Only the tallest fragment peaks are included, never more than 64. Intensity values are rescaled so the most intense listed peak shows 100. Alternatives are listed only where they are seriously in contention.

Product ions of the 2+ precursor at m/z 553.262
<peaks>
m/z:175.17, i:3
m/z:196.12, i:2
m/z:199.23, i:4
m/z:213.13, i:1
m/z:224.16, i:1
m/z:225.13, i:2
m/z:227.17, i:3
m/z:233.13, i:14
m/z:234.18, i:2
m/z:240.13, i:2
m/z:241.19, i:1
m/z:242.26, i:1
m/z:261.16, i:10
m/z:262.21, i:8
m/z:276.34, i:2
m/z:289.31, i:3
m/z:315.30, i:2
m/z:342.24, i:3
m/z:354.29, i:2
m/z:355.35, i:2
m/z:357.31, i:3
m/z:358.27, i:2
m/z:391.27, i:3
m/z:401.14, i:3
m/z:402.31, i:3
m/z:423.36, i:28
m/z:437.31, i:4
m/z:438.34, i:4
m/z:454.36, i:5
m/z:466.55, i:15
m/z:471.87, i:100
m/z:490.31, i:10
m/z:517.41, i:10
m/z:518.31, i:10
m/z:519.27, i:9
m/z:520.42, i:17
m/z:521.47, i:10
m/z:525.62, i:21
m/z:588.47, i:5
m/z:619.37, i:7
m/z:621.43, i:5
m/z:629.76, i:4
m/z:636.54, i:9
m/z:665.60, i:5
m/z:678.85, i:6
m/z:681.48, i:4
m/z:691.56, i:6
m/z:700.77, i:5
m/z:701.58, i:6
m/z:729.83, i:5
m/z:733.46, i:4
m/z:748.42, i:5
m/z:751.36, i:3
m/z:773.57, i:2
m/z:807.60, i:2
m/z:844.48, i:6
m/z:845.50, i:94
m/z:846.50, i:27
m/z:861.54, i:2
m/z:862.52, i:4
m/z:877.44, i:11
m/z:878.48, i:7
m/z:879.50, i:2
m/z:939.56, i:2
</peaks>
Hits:
1. YPPEEVESR, probability 0.99
Mods: none
Formula: C48H72N12O18
Monoisotopic mass: 1104.5088 Da
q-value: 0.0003
Protein match: ZZ-type zinc finger-containing protein 3 (ZZZ3, Q8IYH5)
Location: 670-678
Species: Homo sapiens
Identified fragments: 471.87 (y8^2); 845.50 (y7); 423.36 (y7^2); 846.50 (y7 M+1); 233.13 (a2); 261.16 (b2); 490.31 (y4); 262.21 (y2); 619.37 (y5); 844.48 (b7); 748.42 (y6); 175.17 (y1); 391.27 (y3)

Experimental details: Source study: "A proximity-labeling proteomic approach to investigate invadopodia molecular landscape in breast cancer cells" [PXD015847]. The material is from Homo sapiens. Sample details: strain: MDA-MB-231; material: cells; extract: avidin pulldown of biotinylated proteins. Proteolysis: trypsin. Which instrument? LTQ Orbitrap Velos. Fragment m/z values are accurate only to about 0.5.